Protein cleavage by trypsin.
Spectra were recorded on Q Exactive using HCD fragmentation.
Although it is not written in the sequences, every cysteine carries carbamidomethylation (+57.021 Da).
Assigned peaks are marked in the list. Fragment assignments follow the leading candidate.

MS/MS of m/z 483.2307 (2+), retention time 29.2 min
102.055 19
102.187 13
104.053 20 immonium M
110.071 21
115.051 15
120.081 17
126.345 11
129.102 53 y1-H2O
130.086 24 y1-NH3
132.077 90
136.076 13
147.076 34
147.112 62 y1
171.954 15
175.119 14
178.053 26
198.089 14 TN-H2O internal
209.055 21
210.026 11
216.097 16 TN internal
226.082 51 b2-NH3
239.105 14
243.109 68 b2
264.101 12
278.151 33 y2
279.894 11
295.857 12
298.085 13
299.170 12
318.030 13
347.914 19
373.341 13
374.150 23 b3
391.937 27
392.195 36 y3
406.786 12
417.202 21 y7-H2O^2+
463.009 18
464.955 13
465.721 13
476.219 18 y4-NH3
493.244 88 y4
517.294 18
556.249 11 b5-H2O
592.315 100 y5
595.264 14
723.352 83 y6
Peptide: NQMVTNMK
Conf.: 0.99
Modifications: none
Formula: C38H68N12O13S2
Mass error: -0.2 ppm
Bond coverage: 6 of 7
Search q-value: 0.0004
Observed mass: 964.447 Da
Order not fixed by the main ion series: N1-Q2